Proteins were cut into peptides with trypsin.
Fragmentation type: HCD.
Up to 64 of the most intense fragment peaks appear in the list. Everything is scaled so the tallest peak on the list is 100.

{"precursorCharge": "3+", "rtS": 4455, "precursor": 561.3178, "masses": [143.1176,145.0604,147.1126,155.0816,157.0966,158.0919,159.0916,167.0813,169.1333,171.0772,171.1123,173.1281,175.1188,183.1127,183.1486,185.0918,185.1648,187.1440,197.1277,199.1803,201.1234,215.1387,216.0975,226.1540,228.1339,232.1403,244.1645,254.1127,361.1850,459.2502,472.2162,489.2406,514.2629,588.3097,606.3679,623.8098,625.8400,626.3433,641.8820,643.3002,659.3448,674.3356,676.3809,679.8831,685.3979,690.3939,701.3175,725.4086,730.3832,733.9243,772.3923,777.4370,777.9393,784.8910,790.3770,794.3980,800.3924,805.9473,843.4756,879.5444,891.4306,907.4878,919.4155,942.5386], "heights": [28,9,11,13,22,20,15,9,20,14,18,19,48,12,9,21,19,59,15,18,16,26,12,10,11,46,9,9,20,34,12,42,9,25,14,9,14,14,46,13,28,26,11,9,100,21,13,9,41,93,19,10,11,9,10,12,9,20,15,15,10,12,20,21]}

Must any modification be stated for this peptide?
No, none.

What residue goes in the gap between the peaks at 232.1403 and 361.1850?
The gap equals 129.0447 and corresponds to glutamate (E), which has a residue mass of 129.0426.

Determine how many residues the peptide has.
The peptide has 17 residues.

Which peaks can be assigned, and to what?
175.12 is y1 +R; 232.14 is y2 +G; 361.19 is y3 +E; 489.24 is y4 +Q; 588.31 is y5 +V; 659.34 is y6 +A; 730.38 is y7 +A; 942.54 is y9 +VL; 606.37 is y11 2+ +LR; 641.88 is y12 2+ +A; 685.40 is y13 2+ +S; 733.92 is y14 2+ +P; 777.44 is y15 2+ +S; 805.95 is y16 2+ +G; 216.10 is b3 +AGS; 158.09 is y1-NH3; 472.22 is y4-NH3; 725.41 is y14-NH3 2+; 143.12 is internal AV-CO; 145.06 is internal GS; 157.10 is internal SP-CO; 167.08 is internal SP-H2O; 171.11 is internal AV; 185.09 is internal SP; 228.13 is internal VQ; 777.94 is y15 2+ isotope

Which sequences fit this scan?
AGSPSALRVLAAVQEGR - very high

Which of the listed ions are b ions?
b3.